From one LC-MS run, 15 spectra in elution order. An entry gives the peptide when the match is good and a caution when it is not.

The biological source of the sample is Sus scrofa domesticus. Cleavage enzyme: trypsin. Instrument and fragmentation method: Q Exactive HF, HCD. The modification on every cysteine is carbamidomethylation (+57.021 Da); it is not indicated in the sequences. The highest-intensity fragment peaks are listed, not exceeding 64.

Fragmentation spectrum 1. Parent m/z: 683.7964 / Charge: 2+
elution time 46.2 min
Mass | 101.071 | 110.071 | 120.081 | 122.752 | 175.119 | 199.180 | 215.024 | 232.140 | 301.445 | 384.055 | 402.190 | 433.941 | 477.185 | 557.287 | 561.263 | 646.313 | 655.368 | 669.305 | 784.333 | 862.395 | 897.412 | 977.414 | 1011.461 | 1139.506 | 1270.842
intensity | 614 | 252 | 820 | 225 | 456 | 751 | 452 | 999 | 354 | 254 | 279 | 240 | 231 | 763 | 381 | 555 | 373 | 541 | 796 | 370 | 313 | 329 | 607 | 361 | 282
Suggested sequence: FNQDSEAVDEGR 90%
Chemical formula: C55H83N17O24; Theoretical neutral mass: 1365.5797 Da; Error: -1.1 ppm; Bond coverage: 5 of 11
Identified fragments: imm. Q 101.07, imm. F 120.08, y1 175.12, y2 232.14, y6 646.31, y8 862.40, y9 977.41

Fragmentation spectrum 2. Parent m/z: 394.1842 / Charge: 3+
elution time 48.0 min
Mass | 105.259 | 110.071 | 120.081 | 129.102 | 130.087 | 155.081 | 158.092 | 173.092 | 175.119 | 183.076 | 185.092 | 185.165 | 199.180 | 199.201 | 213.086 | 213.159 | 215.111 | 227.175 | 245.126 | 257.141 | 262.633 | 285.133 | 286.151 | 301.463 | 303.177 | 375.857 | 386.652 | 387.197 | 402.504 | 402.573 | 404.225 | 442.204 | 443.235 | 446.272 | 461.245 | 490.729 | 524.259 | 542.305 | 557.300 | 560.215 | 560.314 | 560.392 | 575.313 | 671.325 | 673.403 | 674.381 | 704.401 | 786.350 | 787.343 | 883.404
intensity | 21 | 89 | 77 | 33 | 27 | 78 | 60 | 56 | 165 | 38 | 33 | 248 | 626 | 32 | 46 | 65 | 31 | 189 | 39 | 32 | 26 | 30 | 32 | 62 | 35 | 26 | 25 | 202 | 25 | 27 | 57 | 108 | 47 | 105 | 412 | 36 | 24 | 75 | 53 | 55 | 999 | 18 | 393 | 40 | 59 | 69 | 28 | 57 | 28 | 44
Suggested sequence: EAPPDFHPDR 99%
Chemical formula: C52H73N15O17; Theoretical neutral mass: 1179.5309 Da; Error: -0.1 ppm; Bond coverage: 7 of 9; Species: Sus scrofa
Identified fragments: imm. H 110.07, imm. F 120.08, y1-NH3 158.09, a2 173.09, y1 175.12, b2-H2O 183.08, y4++ 262.63, y3 387.20, y7++ 442.20, y8++ 490.73, y4 524.26, y5 671.33, y6 786.35, y7 883.40

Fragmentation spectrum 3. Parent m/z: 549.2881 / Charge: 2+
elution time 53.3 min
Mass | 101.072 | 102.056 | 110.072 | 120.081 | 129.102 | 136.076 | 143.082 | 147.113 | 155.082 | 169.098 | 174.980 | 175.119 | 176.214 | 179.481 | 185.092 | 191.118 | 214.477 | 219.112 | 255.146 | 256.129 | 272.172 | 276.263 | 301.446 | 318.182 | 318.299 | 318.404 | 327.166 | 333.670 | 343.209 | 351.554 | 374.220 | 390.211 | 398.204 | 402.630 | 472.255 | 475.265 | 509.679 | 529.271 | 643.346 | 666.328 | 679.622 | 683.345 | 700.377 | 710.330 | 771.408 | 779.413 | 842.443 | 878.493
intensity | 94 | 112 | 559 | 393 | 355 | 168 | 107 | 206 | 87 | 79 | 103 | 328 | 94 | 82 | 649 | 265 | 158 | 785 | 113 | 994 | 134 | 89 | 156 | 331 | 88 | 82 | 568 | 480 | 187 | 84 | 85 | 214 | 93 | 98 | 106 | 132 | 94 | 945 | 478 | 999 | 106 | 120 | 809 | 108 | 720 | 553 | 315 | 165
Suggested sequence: (ac)-AAAAAGPATAQR 99%
Chemical formula: C45H76N16O16; Theoretical neutral mass: 1096.5625 Da; Error: -0.8 ppm; Bond coverage: 8 of 11
Identified fragments: imm. Q 101.07, int. AA 143.08, int. GP 155.08, int. PA 169.10, y1 175.12, b2 185.09, b3 256.13, b4 327.17, y3 374.22, b5 398.20, y4 475.27, y5-NH3 529.27, y6 643.35, y7-NH3 683.35, y7 700.38, y8 771.41, y9 842.44
Apparently also in the isolation window: FAVLHGEAPR (2+), giving b2 219.11, y2 272.17, b3 318.18, y3 343.21, y4 472.26, y6 666.33, y7 779.41

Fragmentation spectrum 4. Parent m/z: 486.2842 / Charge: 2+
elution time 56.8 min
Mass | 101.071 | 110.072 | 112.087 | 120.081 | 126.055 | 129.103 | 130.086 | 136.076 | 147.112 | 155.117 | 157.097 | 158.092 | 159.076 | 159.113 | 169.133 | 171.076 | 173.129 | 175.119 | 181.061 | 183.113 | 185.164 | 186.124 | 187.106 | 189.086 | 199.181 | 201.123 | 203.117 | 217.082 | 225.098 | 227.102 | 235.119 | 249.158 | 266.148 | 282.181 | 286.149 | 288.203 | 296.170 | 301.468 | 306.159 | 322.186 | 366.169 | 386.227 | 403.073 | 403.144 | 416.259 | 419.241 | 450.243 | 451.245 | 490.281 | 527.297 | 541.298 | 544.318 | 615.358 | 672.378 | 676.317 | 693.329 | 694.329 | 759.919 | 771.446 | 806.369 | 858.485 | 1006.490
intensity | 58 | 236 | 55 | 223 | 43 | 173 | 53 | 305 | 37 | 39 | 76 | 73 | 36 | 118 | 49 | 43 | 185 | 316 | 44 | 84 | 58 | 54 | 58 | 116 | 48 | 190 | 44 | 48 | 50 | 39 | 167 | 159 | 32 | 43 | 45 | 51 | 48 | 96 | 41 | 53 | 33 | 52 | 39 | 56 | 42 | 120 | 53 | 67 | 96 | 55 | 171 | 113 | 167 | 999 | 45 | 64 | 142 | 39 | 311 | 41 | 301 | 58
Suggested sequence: LSVGAQQIR 99%
Chemical formula: C41H74N14O13; Theoretical neutral mass: 970.5560 Da; Error: -2.2 ppm; Bond coverage: 8 of 8
Identified fragments: imm. Q 101.07, imm. R-NH3 112.09, int. VG-CO 129.10, int. VG 157.10, y1-NH3 158.09, int. SV-CO 159.11, a2 173.13, y1 175.12, b2-H2O 183.11, int. SV 187.11, b2 201.12, b3-H2O 282.18, y2 288.20, y7++ 386.23, y3 416.26, y4-NH3 527.30, y4 544.32, y5 615.36, y6 672.38, y7 771.45, y8 858.49

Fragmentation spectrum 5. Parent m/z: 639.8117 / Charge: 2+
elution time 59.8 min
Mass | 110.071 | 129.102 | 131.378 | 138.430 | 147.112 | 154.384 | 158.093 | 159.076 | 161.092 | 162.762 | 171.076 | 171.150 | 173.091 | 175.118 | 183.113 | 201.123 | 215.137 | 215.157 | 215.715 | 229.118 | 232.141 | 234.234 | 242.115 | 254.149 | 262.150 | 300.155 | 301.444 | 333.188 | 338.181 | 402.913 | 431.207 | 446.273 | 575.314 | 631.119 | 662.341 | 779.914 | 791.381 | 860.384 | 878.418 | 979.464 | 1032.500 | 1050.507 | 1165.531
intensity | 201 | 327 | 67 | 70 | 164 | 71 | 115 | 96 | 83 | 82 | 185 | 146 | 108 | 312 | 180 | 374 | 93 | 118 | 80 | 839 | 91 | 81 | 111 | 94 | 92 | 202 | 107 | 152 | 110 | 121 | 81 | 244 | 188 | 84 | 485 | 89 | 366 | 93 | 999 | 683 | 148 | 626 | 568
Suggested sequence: IDATSESELASR 99%
Chemical formula: C51H87N15O23; Theoretical neutral mass: 1277.6099 Da; Error: -0.8 ppm; Bond coverage: 11 of 11
Identified fragments: y1-NH3 158.09, int. AS 159.08, int. AT 173.09, y1 175.12, a2 201.12, b2 229.12, y2 262.15, b3 300.16, y3 333.19, y8-NH3++ 431.21, y4 446.27, y5 575.31, y6 662.34, y7 791.38, y8 878.42, y9 979.46, y10-H2O 1032.50, y10 1050.51, y11 1165.53

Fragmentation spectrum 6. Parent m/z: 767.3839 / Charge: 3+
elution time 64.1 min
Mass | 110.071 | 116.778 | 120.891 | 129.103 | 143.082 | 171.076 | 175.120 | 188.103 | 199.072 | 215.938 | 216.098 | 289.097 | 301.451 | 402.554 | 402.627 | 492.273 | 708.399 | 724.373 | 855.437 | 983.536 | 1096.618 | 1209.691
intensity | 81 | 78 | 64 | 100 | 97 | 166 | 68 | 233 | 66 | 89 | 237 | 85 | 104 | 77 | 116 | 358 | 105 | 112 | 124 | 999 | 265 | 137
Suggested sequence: NTSDANSCQIIIPQNQVNRK 60%
Identified fragments: y1-H2O 129.10, a2 188.10, b2-NH3 199.07, b2 216.10, int. CQ 289.10, y8++ 492.27, y8 983.54, y9 1096.62, y10 1209.69

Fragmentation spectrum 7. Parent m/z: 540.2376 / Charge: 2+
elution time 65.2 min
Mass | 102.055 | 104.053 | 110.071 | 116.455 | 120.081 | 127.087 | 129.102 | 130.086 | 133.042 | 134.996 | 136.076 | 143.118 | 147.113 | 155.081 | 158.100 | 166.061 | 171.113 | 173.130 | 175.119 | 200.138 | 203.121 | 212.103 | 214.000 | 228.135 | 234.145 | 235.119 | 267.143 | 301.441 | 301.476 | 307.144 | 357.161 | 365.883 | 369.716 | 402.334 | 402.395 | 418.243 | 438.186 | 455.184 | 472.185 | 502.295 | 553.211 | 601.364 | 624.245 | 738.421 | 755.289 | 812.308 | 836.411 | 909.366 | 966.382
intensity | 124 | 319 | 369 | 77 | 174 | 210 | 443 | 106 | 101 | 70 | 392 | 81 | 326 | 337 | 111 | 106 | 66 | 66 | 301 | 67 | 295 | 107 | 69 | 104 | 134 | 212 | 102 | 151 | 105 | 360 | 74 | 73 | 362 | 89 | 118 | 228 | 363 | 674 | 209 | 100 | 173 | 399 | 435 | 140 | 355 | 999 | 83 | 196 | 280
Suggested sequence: LGPGMADMCK 99%
Chemical formula: C43H74N12O14S3; Theoretical neutral mass: 1078.4610 Da; Error: -0.3 ppm; Bond coverage: 9 of 9
Identified fragments: imm. M 104.05, int. GP-CO 127.09, y1-H2O 129.10, y1-NH3 130.09, imm. C(cam) 133.04, a2 143.12, y1 147.11, int. GP 155.08, b2 171.11, int. GPG 212.10, y2 307.14, int. PGMA 357.16, y3 438.19, y8++ 455.18, int. PGMAD 472.19, y4 553.21, y5 624.25, y6 755.29, y7 812.31, y8 909.37, y9 966.38

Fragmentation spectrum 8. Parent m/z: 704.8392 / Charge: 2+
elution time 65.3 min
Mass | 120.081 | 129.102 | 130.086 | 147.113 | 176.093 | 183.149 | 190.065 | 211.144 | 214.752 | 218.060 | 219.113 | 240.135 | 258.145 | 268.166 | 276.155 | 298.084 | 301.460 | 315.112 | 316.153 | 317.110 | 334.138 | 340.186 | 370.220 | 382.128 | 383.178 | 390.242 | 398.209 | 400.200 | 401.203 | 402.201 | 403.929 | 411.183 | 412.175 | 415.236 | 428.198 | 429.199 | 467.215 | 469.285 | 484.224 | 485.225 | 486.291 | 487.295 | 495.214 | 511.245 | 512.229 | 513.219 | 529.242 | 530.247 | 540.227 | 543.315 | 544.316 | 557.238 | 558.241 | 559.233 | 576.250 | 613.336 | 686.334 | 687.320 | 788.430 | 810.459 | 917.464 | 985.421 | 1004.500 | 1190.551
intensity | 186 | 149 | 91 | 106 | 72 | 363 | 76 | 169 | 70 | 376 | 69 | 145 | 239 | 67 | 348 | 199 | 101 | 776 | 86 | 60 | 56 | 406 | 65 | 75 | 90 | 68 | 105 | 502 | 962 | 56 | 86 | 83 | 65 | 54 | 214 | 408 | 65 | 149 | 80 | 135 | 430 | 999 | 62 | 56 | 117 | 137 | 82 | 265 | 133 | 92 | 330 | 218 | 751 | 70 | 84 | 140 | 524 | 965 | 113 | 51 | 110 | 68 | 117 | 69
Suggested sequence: FADASEEAVSVQR 90%
Chemical formula: C59H93N17O23; Theoretical neutral mass: 1407.6630 Da; Error: +0.6 ppm; Bond coverage: 5 of 12
Identified fragments: imm. F 120.08, b2 219.11, b3 334.14, y7 788.43, y8 917.46, y9 1004.50, y11 1190.55

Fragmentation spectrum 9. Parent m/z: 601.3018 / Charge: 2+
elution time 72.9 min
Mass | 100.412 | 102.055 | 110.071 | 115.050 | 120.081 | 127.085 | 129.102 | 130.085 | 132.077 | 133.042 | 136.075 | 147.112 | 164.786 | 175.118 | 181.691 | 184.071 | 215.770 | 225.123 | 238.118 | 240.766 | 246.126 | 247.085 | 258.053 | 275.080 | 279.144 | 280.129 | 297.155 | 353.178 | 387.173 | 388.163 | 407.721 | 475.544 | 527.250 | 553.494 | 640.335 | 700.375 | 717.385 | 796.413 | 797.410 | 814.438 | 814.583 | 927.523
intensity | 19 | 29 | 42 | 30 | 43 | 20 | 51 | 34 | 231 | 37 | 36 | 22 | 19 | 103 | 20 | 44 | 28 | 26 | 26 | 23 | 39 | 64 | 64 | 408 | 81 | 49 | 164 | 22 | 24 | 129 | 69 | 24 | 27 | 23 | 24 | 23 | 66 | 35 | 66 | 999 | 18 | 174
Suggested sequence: NCLPDSVQIR 90%
Chemical formula: C49H84N16O17S; Theoretical neutral mass: 1200.5921 Da; Error: -2.5 ppm; Bond coverage: 4 of 9; Species: Sus scrofa
Identified fragments: imm. C(cam) 133.04, y1 175.12, a2 247.09, b2-NH3 258.05, b2 275.08, b3 388.16, y7++ 407.72, y6 717.39, y7-NH3 797.41, y7 814.44, y8 927.52

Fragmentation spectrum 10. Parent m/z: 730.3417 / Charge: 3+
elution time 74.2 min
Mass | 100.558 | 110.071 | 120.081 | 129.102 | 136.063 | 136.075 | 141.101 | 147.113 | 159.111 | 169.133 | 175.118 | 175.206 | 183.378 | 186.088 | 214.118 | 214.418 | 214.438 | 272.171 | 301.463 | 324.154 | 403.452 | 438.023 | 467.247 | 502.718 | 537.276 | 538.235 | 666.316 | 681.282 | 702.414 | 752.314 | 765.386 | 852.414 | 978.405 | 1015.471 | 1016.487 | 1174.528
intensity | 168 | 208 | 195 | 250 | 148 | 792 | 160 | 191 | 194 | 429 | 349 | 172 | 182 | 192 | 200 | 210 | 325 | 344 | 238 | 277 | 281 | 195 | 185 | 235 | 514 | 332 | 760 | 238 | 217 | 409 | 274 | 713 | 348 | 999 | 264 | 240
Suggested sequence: APESTHEPEPVYSVEAAGYR 90%
Chemical formula: C96H141N25O34; Theoretical neutral mass: 2188.0073 Da; Error: -1.8 ppm; Bond coverage: 9 of 19
Identified fragments: imm. H 110.07, imm. Y 136.08, a2 141.10, y1 175.12, int. PEP 324.15, y5 537.28, b10++ 538.24, y6 666.32, int. PESTHE 681.28, b7 752.31, y7 765.39, y8 852.41, b9 978.41, y9 1015.47, b11 1174.53

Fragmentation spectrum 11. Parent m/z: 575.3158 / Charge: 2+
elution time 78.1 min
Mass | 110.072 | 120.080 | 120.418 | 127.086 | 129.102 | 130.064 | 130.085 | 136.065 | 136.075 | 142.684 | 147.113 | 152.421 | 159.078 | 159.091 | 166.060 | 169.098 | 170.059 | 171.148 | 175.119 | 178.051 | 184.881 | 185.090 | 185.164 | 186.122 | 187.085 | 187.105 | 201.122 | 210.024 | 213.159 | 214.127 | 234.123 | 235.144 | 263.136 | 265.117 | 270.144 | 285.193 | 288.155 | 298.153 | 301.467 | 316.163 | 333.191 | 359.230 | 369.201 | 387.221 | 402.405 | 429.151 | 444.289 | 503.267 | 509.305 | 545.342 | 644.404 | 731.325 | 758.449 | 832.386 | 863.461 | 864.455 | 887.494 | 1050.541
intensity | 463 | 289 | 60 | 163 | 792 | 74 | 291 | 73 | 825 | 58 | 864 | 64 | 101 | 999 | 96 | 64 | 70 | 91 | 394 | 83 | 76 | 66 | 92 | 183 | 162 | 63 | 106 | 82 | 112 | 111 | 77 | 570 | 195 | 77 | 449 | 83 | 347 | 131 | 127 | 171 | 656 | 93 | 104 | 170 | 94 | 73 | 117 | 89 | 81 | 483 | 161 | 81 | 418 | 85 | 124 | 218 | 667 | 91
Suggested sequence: VYENVTGLVR 99%
Chemical formula: C51H84N14O16; Theoretical neutral mass: 1148.6190 Da; Error: -1.7 ppm; Bond coverage: 7 of 9
Identified fragments: imm. Y 136.08, y1 175.12, a2 235.14, b2 263.14, y4 444.29, y5 545.34, y6 644.40, y7 758.45, y8 887.49, y9 1050.54

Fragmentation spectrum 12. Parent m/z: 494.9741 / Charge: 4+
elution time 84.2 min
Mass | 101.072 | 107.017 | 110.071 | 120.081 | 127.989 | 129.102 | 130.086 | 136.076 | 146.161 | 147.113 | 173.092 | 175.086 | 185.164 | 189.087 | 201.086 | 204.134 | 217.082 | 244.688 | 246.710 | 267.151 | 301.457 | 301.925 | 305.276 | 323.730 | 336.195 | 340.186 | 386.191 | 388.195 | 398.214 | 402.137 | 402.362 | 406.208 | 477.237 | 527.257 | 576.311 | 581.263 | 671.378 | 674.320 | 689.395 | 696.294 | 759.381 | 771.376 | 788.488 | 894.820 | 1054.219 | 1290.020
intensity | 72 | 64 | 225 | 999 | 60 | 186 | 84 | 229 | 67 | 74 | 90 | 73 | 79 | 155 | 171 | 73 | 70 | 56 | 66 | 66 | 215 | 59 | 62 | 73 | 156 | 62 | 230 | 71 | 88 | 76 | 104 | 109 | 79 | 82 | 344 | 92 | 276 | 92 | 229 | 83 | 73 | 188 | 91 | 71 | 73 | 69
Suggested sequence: LDHNTDFFSEPFEHNK 90%
Chemical formula: C89H121N23O29; Theoretical neutral mass: 1975.8701 Da; Error: -1.4 ppm; Bond coverage: 7 of 15
Identified fragments: imm. H 110.07, imm. F 120.08, y1-H2O 129.10, y1-NH3 130.09, y1 147.11, y6++ 386.19, y3 398.21, y4 527.26, b5 581.26, y5 674.32, b6 696.29, y6 771.38

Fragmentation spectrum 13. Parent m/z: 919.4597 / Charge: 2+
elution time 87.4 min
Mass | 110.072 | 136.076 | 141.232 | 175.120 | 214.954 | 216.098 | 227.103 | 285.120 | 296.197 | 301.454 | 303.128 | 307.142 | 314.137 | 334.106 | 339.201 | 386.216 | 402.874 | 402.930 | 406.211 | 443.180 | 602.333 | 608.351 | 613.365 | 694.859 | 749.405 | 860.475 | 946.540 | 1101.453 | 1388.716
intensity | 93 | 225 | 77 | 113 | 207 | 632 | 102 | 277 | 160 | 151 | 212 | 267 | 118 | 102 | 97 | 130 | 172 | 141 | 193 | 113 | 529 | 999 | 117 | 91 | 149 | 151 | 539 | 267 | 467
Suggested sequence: SQSFPESEPQLPPAPAR 90%
Chemical formula: C81H124N22O27; Theoretical neutral mass: 1836.9006 Da; Error: +2.3 ppm; Bond coverage: 6 of 16
Identified fragments: y1 175.12, b2 216.10, int. PE 227.10, b3-H2O 285.12, b3 303.13, int. PES 314.14, int. PQL 339.20, int. PESE 443.18, y6 608.35, y13++ 694.86, y9 946.54, y13 1388.72

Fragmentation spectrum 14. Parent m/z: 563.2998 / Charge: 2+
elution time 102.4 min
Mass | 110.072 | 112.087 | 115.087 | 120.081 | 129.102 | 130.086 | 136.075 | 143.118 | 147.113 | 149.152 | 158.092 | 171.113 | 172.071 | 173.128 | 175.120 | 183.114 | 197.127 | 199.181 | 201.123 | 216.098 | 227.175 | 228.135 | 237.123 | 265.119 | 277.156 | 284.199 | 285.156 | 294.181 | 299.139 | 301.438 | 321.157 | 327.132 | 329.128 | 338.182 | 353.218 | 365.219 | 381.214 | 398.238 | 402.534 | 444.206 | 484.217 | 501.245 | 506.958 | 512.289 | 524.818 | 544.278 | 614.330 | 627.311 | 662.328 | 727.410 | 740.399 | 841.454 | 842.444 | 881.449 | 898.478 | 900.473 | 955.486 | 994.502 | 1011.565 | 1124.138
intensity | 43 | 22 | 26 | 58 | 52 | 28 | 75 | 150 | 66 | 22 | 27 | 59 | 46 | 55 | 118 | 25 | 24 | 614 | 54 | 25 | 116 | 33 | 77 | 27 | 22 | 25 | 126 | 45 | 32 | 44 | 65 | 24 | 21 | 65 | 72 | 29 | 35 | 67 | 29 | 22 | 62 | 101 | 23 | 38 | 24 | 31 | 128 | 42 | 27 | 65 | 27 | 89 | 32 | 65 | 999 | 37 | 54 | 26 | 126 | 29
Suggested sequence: AVTNLDFAFK 85%; alternatively AVNTLDFAFK 5%
Chemical formula: C53H80N12O15; Theoretical neutral mass: 1124.5866 Da; Error: -1.4 ppm; Bond coverage: 7 of 9
Identified fragments (top candidate): imm. F 120.08, y1-H2O 129.10, y1-NH3 130.09, a2 143.12, y1 147.11, b2 171.11, y2-NH3 277.16, y2 294.18, y3 365.22, y4 512.29, y5 627.31, y6 740.40, y8 955.49

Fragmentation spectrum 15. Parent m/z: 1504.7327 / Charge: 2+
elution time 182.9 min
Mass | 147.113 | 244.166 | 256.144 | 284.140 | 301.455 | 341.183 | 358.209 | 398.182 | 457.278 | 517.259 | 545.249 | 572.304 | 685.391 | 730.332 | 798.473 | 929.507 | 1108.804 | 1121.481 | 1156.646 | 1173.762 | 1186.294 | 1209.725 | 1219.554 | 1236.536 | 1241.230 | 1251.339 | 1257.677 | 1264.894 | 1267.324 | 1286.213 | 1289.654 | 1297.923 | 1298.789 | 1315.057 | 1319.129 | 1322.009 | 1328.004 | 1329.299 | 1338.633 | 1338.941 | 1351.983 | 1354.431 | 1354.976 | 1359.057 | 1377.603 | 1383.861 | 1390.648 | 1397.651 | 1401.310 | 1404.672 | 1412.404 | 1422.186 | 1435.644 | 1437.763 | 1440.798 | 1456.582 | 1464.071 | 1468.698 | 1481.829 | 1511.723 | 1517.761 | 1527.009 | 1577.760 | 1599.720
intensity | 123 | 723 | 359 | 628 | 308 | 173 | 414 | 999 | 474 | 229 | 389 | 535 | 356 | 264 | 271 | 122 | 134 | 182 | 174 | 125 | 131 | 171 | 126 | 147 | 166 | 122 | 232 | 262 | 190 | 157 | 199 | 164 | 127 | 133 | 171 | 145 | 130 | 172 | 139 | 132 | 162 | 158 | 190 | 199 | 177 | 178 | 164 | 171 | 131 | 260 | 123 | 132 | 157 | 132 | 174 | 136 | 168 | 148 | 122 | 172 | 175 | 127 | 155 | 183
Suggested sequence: SIPWNFGQFEDGILDSCLMLLDVNPK 90%
Chemical formula: C136H206N32O41S2; Theoretical neutral mass: 3007.4460 Da; Error: +1.6 ppm; Bond coverage: 11 of 25; Species: Sus scrofa
Identified fragments: y1 147.11, y2 244.17, y3-NH3 341.18, y3 358.21, int. PWN 398.18, y4 457.28, int. PWNF 545.25, y5 572.30, y6 685.39, int. PWNFGQ 730.33, y7 798.47, y8 929.51, y11 1289.65, y12 1404.67, y13 1517.76